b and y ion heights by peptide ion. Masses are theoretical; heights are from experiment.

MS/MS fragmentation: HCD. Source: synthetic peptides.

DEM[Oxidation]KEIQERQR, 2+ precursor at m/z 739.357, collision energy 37
<pre>
175.119 / 999 [y1]
543.804 / 819 [y8^2+]
245.077 / 729 [b2]
303.178 / 680 [y2]
459.279 / 653 [y3]
681.843 / 583 [y10^2+]
415.236 / 553 [y6^2+]
829.464 / 385 [y6]
716.380 / 316 [y5]
958.506 / 307 [y7]
479.757 / 287 [y7^2+]
392.112 / 196 [b3]
617.322 / 175 [y9^2+]
649.250 / 132 [b5]
</pre>

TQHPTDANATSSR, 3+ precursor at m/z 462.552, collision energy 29
<pre>
450.231 / 999 [y4]
349.183 / 858 [y3]
521.268 / 525 [y5]
751.337 / 330 [b7]
367.172 / 323 [b3]
865.380 / 239 [b8]
433.194 / 209 [b8^2+]
680.300 / 206 [b6]
175.119 / 155 [y1]
340.654 / 151 [b6^2+]
262.151 / 140 [y2]
635.311 / 127 [y6]
230.114 / 43 [b2]
283.140 / 37 [b5^2+]
468.712 / 32 [b9^2+]
565.273 / 29 [b5]
225.619 / 29 [y4^2+]
936.417 / 27 [b9]
510.241 / 22 [y10^2+]
</pre>

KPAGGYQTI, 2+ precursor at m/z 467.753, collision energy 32
<pre>
702.357 / 999 [b7]
574.298 / 849 [b6]
132.102 / 723 [y1]
233.150 / 695 [y2]
803.405 / 528 [b8]
411.235 / 204 [b5]
226.155 / 127 [b2]
297.192 / 89 [b3]
351.682 / 56 [b7^2+]
</pre>

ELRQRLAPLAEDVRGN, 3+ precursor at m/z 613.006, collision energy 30
<pre>
696.883 / 999 [b12^2+]
445.252 / 598 [y4]
485.751 / 81 [y9^2+]
760.358 / 63 [y7]
970.495 / 55 [y9]
434.262 / 49 [b7^2+]
639.370 / 43 [b11^2+]
689.321 / 39 [y6]
342.201 / 38 [b5^2+]
560.279 / 33 [y5]
746.418 / 33 [b13^2+]
133.061 / 32 [y1]
539.330 / 25 [b9^2+]
574.849 / 24 [b10^2+]
719.892 / 22 [y13^2+]
873.442 / 20 [y8]
398.743 / 16 [b6^2+]
399.235 / 14 [b3]
190.082 / 13 [y2]
1041.532 / 12 [y10]
346.183 / 9 [y3]
521.270 / 6 [y10^2+]
</pre>

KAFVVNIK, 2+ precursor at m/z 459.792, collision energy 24
<pre>
790.482 / 999 [y7]
719.445 / 870 [y6]
147.113 / 242 [y1]
200.139 / 224 [b2]
572.377 / 222 [y5]
473.308 / 222 [y4]
374.240 / 126 [y3]
772.472 / 126 [b7]
659.388 / 103 [b6]
446.276 / 80 [b4]
260.197 / 74 [y2]
545.345 / 63 [b5]
347.208 / 57 [b3]
360.226 / 30 [y6^2+]
330.197 / 12 [b6^2+]
273.176 / 5 [b5^2+]
395.745 / 4 [y7^2+]
386.739 / 2 [b7^2+]
</pre>

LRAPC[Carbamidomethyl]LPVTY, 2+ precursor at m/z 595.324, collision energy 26
<pre>
907.518 / 999 [b8]
283.129 / 799 [y2]
711.397 / 751 [b6]
504.787 / 356 [b9^2+]
404.729 / 350 [b7^2+]
182.081 / 279 [y1]
479.250 / 277 [y4]
1008.566 / 234 [b9]
454.263 / 131 [b8^2+]
598.313 / 68 [b5]
356.202 / 66 [b6^2+]
270.192 / 31 [b2]
920.455 / 24 [y8]
592.334 / 24 [y5]
341.230 / 21 [b3]
299.660 / 11 [b5^2+]
382.197 / 10 [y3]
808.450 / 7 [b7]
</pre>